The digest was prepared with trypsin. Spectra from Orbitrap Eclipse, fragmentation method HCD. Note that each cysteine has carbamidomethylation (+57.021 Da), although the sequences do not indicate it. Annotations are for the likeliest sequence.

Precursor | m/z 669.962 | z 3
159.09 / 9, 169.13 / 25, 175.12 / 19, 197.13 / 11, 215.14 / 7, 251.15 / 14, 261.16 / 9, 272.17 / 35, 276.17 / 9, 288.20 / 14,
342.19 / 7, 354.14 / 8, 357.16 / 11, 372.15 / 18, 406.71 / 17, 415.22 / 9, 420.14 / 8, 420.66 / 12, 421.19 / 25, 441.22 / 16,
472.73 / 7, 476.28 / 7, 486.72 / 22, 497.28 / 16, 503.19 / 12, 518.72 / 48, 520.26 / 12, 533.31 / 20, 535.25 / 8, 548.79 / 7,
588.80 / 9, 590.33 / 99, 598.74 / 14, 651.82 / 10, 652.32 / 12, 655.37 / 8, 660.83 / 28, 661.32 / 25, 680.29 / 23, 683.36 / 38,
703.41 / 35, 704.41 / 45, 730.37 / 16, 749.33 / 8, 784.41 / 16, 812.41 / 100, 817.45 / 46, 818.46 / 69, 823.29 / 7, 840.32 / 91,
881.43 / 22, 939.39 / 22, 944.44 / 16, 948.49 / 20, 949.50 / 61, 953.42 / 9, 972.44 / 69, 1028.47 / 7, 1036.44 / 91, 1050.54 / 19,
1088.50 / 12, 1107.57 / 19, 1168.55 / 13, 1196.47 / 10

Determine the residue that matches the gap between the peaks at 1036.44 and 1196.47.
The residue matching the gap of 160.03 is cysteine (C) with carbamidomethylation, residue mass 160.03.

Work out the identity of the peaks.
mz,ion
261.16,y2
421.19,y3
520.26,y4
680.29,y5
840.32,y6
420.66,y6++
939.39,y7
1036.44,y8
518.72,y8++
1196.47,y9
598.74,y9++
497.28,b5
683.36,b6
342.19,b6++
812.41,b7
406.71,b7++
972.44,b8
486.72,b8++
535.25,b9++
1168.55,b10
823.29,y6-NH3
655.37,a6
784.41,a7
944.44,a8
169.13,internal PV-CO
197.13,internal PV
357.16,internal CPV
420.14,internal VCC
159.09,imm W

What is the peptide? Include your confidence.
RPVGSWECPVCCVCNK
Certainty: confident, 99%
Further peaks fit a co-eluting peptide: SGSGTMNLGGSLTR (2+), giving y1 175.12, y2 276.17, y4 476.28, y5 533.31, y6 590.33, y7 703.41, y8 817.45, y9 948.49